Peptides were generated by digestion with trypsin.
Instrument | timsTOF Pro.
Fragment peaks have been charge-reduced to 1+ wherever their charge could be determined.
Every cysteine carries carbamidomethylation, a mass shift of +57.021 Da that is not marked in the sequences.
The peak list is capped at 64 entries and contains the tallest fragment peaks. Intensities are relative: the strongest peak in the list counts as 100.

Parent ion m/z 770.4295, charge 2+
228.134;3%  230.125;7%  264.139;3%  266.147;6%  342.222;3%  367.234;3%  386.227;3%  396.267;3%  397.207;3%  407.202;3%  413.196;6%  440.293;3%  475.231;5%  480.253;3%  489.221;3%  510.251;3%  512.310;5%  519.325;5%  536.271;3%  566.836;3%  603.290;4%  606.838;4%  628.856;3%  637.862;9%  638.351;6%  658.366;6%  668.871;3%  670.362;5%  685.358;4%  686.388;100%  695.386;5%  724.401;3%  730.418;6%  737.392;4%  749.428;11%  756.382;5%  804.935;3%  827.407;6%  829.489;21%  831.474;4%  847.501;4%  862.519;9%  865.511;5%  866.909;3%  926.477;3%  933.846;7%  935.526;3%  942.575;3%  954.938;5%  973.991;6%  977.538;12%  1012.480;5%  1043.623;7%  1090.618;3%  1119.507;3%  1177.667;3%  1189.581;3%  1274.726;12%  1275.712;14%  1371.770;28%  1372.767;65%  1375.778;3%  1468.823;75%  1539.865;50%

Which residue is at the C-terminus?
That is arginine (R).

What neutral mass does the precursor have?
Take the m/z, subtract 1.00728, multiply what remains by 2, and you get 1538.844 Da.

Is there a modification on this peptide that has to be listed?
No.

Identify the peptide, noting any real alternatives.
APPPSIDLTNFLVR [99%]

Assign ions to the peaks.
- b3, 266.15
- y11-H2O²⁺, 628.86
- y11²⁺, 637.86
- y12²⁺, 686.39
- y6, 749.43
- y7, 862.52
- y8, 977.54
- y9, 1090.62
- y10, 1177.67
- y11, 1274.73
- y12, 1371.77
- y13, 1468.82
- prec, 1539.87

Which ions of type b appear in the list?
b3.